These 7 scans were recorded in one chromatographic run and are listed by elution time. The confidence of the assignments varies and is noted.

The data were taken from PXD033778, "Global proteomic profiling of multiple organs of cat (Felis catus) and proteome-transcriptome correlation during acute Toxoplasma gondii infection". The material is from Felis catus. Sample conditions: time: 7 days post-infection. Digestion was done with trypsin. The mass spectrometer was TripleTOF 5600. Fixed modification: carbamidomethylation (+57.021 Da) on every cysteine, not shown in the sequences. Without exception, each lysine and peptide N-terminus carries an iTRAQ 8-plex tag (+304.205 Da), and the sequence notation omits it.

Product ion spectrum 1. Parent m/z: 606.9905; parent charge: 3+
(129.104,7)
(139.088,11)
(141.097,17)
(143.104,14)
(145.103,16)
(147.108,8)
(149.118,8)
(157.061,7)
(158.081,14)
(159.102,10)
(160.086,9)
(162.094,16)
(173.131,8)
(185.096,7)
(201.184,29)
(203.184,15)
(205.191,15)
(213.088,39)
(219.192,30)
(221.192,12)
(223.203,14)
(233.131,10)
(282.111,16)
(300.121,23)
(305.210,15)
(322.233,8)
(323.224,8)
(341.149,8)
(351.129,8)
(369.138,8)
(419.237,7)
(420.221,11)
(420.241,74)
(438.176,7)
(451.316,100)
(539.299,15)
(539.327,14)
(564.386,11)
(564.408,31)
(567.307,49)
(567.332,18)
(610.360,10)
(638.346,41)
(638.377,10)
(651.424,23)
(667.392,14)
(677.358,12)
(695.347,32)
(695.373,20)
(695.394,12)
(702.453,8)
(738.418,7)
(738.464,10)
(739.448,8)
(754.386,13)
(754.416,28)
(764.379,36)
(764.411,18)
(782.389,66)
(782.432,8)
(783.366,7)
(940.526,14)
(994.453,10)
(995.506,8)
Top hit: SEEEQSSSSLK (prob. 50%)
What each peak is: 451.316 y1+ +K | 564.408 y2+ +L | 651.424 y3+ +S | 738.464 y4+ +S | 994.453 b6+ | 305.210 tag ion

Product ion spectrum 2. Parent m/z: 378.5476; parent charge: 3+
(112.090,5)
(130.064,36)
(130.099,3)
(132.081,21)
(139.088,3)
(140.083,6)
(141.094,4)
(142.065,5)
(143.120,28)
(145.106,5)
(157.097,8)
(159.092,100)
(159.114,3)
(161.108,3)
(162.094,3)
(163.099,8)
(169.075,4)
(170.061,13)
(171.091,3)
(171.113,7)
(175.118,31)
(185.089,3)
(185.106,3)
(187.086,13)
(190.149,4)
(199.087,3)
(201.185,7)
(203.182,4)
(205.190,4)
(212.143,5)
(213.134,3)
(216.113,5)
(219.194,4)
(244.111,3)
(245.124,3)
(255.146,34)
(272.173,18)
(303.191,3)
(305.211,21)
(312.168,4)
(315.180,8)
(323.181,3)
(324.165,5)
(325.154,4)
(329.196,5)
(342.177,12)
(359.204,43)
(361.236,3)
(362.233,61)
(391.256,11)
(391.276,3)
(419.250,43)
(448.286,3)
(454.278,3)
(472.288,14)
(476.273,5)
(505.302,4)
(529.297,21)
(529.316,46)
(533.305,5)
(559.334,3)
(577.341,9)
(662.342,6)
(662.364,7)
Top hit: GGWGISPR (prob. 99%)
Calculated mass: 1132.6296 Da | Explained intensity: 65% | Bond coverage: 7 of 7 | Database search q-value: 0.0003 | Stretches of unproven order: none
What each peak is: 175.118 y1+ +R | 272.173 y2+ +P | 359.204 y3+ +S | 472.288 y4+ +I | 529.316 y5+ +G | 362.233 b1+ +G | 419.250 b2+ +G | 662.364 b4+ +WG | 255.146 y2-NH3+ | 342.177 y3-NH3+ | 454.278 y4-H2O+ | 391.256 a2+ | 577.341 a3+ | 143.120 GI-CO internal | 171.113 GI internal | 216.113 GW-CO internal | 244.111 GW internal | 159.092 imm W | 305.211 tag ion

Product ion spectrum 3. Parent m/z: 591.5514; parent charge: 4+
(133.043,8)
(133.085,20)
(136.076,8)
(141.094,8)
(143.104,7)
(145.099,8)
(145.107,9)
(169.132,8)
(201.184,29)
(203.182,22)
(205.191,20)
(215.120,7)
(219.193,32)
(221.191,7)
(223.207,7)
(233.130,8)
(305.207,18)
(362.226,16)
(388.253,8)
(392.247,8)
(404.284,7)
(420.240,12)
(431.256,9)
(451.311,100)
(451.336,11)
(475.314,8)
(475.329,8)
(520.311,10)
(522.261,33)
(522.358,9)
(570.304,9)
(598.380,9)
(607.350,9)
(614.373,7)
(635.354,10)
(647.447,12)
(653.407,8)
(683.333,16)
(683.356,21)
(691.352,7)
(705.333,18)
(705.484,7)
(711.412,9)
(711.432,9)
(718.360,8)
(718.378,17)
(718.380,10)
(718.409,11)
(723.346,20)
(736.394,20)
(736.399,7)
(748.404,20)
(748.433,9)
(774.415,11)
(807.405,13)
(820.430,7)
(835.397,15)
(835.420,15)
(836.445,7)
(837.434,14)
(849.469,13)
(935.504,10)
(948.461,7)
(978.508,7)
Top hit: GCITIIGGGDTATCCAK (prob. 90%)
Calculated mass: 2362.1904 Da | Explained intensity: 25% | Bond coverage: 6 of 16 | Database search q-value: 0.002 | Stretches of unproven order: G1-C2, I6-C15
What each peak is: 451.311 y1+ +K | 522.358 y2+ +A | 522.261 b2+ +GC | 635.354 b3+ +I | 736.394 b4+ +T | 849.469 b5+ +I | 718.380 b4-H2O+ | 607.350 a3+ | 133.043 imm C(cam)

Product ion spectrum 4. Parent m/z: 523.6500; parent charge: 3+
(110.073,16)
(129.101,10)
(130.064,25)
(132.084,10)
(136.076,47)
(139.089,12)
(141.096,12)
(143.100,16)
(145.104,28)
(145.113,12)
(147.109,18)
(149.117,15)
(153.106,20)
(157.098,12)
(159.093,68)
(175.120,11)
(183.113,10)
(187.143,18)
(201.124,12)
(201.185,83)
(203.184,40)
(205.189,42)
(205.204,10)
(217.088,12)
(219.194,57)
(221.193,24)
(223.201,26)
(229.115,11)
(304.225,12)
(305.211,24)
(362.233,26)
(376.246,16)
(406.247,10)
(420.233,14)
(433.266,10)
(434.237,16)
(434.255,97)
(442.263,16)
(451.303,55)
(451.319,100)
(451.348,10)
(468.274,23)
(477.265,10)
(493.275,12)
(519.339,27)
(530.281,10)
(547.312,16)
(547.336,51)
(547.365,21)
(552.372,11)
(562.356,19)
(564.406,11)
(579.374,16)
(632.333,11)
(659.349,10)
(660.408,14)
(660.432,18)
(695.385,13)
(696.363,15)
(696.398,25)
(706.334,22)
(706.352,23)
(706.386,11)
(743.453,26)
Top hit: ELLTLDEK (prob. 45%)
What each peak is: 451.319 y1+ +K | 695.385 y3+ +DE | 434.255 b1+ +E | 547.336 b2+ +L | 660.432 b3+ +L | 562.356 y2-H2O+ | 743.453 b4-H2O+ | 519.339 a2+ | 305.211 tag ion

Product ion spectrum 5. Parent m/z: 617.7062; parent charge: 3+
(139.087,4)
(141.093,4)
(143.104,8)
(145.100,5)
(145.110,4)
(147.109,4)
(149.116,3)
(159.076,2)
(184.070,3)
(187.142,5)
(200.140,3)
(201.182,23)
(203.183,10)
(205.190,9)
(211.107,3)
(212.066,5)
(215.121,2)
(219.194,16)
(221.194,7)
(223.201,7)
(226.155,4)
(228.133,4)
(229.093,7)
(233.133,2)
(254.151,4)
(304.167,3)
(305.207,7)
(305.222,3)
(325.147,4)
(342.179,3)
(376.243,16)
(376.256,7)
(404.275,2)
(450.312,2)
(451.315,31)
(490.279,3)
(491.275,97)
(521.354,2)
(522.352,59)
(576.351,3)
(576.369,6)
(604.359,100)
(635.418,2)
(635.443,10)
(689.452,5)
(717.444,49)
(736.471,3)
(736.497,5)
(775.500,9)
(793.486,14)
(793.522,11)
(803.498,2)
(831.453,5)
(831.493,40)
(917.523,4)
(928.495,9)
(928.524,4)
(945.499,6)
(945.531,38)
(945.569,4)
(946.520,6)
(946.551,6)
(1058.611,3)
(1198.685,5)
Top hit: ADLINNLGTIAK (prob. 99%)
Calculated mass: 1850.1087 Da | Explained intensity: 68% | Bond coverage: 11 of 11 | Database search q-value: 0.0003 | Stretches of unproven order: none
What each peak is: 451.315 y1+ +K | 522.352 y2+ +A | 635.443 y3+ +I | 736.497 y4+ +T | 793.522 y5+ +G | 376.256 b1+ +A | 491.275 b2+ +D | 604.359 b3+ +L | 717.444 b4+ +I | 831.493 b5+ +N | 945.531 b6+ +N | 1058.611 b7+ +L | 775.500 y5-H2O+ | 928.495 b6-NH3+ | 1198.685 b9-H2O+ | 576.369 a3+ | 689.452 a4+ | 803.498 a5+ | 159.076 GT internal | 200.140 IN-CO internal | 228.133 IN internal | 229.093 NN internal | 342.179 INN internal

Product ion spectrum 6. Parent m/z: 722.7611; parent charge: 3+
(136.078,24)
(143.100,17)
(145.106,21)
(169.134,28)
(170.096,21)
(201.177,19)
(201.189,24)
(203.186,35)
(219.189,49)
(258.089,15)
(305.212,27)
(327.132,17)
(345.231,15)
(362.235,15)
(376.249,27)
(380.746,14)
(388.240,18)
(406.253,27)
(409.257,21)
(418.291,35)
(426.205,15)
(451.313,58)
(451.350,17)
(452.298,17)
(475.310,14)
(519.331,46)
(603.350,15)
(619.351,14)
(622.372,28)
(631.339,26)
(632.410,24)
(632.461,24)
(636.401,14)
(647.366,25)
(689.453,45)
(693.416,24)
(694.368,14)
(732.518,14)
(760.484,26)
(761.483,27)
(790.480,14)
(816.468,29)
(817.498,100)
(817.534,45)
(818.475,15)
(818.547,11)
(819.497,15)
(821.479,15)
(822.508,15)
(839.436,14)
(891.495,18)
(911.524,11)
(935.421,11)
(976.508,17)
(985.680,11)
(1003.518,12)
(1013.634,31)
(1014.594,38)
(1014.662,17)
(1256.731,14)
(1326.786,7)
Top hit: TILGAGPVLEAFGNAK (prob. 99%)
Calculated mass: 2165.2670 Da | Explained intensity: 26% | Bond coverage: 10 of 15 | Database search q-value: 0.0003 | Protein match: Myosin IXB (MYO9B, A0ABI8A481) | Stretches of unproven order: I2-G4, P7-V8, L9-E10, N14-A15
What each peak is: 451.313 y1+ +K | 636.401 y3+ +NA | 693.416 y4+ +G | 911.524 y6+ +AF | 406.253 b1+ +T | 689.453 b4+ +ILG | 760.484 b5+ +A | 817.498 b6+ +G | 1013.634 b8+ +PV | 1326.786 b11+ +LEA | 305.212 tag ion

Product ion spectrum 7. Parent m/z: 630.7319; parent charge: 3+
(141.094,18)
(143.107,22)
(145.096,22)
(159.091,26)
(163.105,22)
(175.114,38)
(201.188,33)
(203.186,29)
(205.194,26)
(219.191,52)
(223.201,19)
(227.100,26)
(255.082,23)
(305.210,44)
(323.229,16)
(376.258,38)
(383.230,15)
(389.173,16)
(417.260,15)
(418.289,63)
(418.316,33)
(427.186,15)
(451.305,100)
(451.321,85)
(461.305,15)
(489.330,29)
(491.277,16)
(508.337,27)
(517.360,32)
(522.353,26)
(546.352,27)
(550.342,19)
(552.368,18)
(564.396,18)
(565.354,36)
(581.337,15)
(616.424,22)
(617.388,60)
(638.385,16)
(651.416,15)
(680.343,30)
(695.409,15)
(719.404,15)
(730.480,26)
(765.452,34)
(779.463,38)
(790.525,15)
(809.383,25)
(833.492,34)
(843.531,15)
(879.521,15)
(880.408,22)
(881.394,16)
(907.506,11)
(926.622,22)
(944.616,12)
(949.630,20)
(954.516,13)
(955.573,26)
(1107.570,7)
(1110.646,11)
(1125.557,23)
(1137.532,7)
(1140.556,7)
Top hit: AVAALLTIPEVGK (prob. 70%)
What each peak is: 451.321 y1+ +K | 508.337 y2+ +G | 833.492 y5+ +PEV | 417.260 y5++ | 546.352 b3+ +AVA | 617.388 b4+ +A | 730.480 b5+ +L | 944.616 b7+ +LT